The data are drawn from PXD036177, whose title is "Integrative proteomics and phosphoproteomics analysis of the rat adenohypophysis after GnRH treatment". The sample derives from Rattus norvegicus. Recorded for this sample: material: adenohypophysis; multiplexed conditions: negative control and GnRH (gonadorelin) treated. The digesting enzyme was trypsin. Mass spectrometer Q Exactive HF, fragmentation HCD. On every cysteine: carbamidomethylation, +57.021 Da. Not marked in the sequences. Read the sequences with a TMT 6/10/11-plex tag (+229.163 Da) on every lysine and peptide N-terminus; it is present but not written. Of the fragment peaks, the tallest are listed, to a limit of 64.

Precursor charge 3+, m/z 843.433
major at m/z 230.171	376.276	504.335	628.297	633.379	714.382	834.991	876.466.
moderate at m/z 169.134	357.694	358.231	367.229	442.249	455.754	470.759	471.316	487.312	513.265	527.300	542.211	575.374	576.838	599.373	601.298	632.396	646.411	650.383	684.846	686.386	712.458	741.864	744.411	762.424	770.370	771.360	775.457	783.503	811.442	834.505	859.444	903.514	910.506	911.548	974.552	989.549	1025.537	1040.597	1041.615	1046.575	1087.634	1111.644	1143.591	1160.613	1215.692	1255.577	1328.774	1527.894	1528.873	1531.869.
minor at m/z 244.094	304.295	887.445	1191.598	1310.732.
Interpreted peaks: 376.276 (y1 +K); 504.335 (y2 +Q); 633.379 (y3 +E); 762.424 (y4 +E); 876.466 (y5 +N); 989.549 (y6 +L); 1046.575 (y7 +G); 1160.613 (y8 +N); 367.229 (b1 +H); 601.298 (b3 +SM[+15.9949]); 714.382 (b4 +L); 357.694 (b4++); 811.442 (b5 +P); 910.506 (b6 +V); 455.754 (b6++); 1025.537 (b7 +D); 513.265 (b7++); 1255.577 (b9 +DD); 628.297 (b9++); 684.846 (b10++ +I); 741.864 (b11++ +N); 770.370 (b12++ +G); 487.312 (y2-NH3); 744.411 (y4-H2O); 859.444 (y5-NH3); 1143.591 (y8-NH3); 650.383 (b4-CH4SO); 686.386 (a4); 244.094 (int(NE)); 542.211 (int(PVDDD)); 230.171 (cleaved tag)
Assignment: HSM[+15.9949]LPVDDDINGLNEEQK [0.99]
PTMs: oxidation on M3
Molecular formula: C101[13C]8H176N26[15N]2O38S
Matched intensity: 57%
Backbone bonds with an ion: 15 of 17
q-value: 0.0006
Peptide ends: one end was not made by the enzyme
Residues whose order the peaks leave open: S2-M3